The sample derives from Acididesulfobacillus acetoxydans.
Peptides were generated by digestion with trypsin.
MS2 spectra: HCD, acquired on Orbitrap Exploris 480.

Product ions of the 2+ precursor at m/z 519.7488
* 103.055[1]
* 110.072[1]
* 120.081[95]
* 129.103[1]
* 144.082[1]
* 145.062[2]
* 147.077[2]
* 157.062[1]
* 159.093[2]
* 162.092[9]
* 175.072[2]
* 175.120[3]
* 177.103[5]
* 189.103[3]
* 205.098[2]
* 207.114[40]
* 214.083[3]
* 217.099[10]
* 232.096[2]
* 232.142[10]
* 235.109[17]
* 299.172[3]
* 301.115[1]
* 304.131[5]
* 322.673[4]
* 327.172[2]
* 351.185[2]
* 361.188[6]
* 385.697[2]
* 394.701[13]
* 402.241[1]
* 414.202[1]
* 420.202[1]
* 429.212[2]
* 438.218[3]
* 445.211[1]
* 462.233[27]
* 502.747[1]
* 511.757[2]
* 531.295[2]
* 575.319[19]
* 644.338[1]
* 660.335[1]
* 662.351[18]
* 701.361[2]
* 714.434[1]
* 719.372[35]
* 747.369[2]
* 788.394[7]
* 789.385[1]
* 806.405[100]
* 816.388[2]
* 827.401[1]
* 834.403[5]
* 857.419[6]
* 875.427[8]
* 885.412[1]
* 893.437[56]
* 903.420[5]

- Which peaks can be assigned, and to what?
  y1+ 175.12 | y3+ 402.24 | y4+ 531.30 | y5+ 660.34 | y6+ 747.37 | y7+ 834.40 | b2+ 205.10 | y7-H2O+ 816.39 | a2+ 177.10 | immonium F 120.08

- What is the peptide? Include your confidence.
  GFSSEENLR (99%)

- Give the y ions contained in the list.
  y1, y3, y4, y5, y6 and y7.

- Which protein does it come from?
  Transposase, IS4-like (DEACI_1422, A0A8S0W7H6), residues 277 to 285; number of other genes with the same peptide: 8.